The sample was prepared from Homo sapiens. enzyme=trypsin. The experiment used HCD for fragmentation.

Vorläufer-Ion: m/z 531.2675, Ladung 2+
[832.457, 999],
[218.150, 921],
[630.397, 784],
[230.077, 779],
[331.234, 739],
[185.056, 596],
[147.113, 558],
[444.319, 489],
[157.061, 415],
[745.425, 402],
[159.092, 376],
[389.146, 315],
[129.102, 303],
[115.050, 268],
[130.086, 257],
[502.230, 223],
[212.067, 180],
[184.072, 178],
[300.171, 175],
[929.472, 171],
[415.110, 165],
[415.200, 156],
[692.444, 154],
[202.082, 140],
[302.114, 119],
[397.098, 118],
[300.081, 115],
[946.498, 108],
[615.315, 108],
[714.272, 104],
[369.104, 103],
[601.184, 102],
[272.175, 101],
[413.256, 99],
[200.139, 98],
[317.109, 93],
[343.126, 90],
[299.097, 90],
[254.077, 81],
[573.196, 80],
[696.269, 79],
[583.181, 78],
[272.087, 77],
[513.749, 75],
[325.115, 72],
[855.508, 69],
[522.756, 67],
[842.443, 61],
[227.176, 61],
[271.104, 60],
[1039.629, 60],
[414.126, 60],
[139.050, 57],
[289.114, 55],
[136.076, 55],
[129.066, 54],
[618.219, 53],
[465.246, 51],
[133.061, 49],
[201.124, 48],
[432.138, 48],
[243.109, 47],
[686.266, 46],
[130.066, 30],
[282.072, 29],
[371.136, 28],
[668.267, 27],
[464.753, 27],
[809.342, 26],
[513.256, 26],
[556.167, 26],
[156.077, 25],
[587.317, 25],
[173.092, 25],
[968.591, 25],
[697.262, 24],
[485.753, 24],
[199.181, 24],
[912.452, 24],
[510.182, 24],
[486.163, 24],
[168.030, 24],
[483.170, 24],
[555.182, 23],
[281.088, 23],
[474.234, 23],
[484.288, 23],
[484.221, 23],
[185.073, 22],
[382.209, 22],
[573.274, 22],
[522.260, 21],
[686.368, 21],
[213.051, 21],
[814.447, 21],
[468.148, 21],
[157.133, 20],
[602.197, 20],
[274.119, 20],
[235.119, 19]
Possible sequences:
  N[Deamidated]NSDWLLAK | leaning, 70%
  NN[Deamidated]SDWLLAK | doubtful, 30%
The doubt is over which residue is modified.
Source protein: NAD-capped RNA hydrolase NUDT12 (NUDT12, Q9BQG2)
Observed mass: 1060.520 Da
Identified fragments for the first candidate: 129.102 y(1)-H2O, 130.086 y(1)-NH3, 147.113 y(1), 159.092 Imm-W, 199.181 int. LL-CO, 200.139 y(2)-H2O, 201.124 y(2)-NH3, 202.082 a(2), 212.067 b(2)-H2O, 213.051 b(2)-NH3, 218.150 y(2), 227.176 int. LL, 230.077 b(2), 272.175 int. WL-CO, 274.119 int. DW-CO, 289.114 a(3), 299.097 b(3)-H2O, 300.081 b(3)-NH3, 300.171 int. WL, 302.114 int. DW, 317.109 b(3), 331.234 y(3), 371.136 int. SDW-H2O, 389.146 int. SDW, 413.256 int. WLL, 414.126 b(4)-H2O, 415.110 b(4)-NH3, 415.200 int. DWL, 432.138 b(4), 444.319 y(4), 464.753 y(8)-H2O++, 502.230 int. SDWL, 522.260 precursor-H2O++, 522.756 precursor-NH3++, 601.184 b(5)-NH3, 618.219 b(5), 630.397 y(5), 714.272 b(6)-NH3, 745.425 y(6), 814.447 y(7)-H2O, 832.457 y(7), 929.472 y(8)-NH3, 946.498 y(8)